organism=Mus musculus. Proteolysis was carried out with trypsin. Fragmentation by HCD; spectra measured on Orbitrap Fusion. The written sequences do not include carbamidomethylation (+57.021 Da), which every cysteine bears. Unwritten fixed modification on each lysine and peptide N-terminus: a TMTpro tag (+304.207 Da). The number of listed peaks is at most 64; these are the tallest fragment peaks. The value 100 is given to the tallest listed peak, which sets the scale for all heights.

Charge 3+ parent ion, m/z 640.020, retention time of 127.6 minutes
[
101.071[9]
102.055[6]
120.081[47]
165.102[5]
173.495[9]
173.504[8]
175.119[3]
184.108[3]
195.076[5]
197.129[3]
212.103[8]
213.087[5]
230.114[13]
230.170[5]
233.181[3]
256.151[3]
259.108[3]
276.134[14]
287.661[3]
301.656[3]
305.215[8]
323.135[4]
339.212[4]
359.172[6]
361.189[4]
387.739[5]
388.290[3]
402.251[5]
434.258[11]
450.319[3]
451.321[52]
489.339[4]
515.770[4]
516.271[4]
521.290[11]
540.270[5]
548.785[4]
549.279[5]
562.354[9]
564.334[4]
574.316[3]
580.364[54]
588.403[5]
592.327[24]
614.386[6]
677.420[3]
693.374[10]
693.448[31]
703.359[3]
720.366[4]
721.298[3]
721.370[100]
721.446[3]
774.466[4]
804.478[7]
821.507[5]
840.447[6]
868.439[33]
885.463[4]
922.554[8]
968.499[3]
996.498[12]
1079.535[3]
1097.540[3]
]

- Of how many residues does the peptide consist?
  Residues: 11.

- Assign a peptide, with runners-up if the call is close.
  #1 ESAEFQTQLEK, probability 0.99

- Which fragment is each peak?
  451.321 (y(1)); 580.364 (y(2)); 693.448 (y(3)); 821.507 (y(4)); 922.554 (y(5)); 434.258 (b(1)); 521.290 (b(2)); 592.327 (b(3)); 721.370 (b(4)); 868.439 (b(5)); 996.498 (b(6)); 1097.540 (b(7)); 562.354 (y(2)-H2O); 804.478 (y(4)-NH3); 402.251 (y(4)-H2O^2+); 574.316 (b(3)-H2O); 703.359 (b(4)-H2O); 1079.535 (b(7)-H2O); 564.334 (a(3)); 693.374 (a(4)); 840.447 (a(5)); 968.499 (a(6)); 212.103 (int. QT-H2O); 230.114 (int. QT); 276.134 (int. FQ); 101.071 (immonium Q); 102.055 (immonium E); 120.081 (immonium F); 305.215 (cleaved tag)